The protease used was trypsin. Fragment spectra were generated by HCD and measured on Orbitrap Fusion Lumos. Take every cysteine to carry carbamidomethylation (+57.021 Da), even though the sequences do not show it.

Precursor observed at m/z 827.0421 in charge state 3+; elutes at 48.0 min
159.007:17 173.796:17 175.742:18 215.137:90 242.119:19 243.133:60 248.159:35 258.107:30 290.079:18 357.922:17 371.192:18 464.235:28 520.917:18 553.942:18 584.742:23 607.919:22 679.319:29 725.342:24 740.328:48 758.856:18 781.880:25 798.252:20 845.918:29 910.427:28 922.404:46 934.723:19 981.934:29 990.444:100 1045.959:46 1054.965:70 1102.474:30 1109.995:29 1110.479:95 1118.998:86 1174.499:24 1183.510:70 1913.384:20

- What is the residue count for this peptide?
  Residues: 20.

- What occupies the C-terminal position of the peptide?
  Lysine, i.e. K.

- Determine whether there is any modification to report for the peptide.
  No, none.

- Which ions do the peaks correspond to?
  248.16 y2 +TK | 464.24 y4 +SE | 679.32 y6 +TN | 922.40 y8 +NE | 725.34 y12^2 | 781.88 y13^2 +L | 845.92 y14^2 +Q | 910.43 y15^2 +E | 990.44 y16^2 +C | 1054.97 y17^2 +E | 1119.00 y18^2 +Q | 1183.51 y19^2 +E | 243.13 b2 +LE | 371.19 b3 +Q | 981.93 y16-NH3^2 | 1045.96 y17-H2O^2 | 1110.00 y18-H2O^2 | 1110.48 y18-NH3^2 | 1174.50 y19-H2O^2 | 215.14 a2 | 258.11 int. EQ | 290.08 int. EC

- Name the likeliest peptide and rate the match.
  * LEQECEQLREELNETNSETK (99%)

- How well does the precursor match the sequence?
  -5.5 ppm, based on a calculated m/z of 827.0466.

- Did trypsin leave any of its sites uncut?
  Total missed: 1 (after R9).

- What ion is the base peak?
  m/z: 990.444 | Ion: y16^2 | Description: the last 16 residues (CEQLREELNETNSETK), charge 2+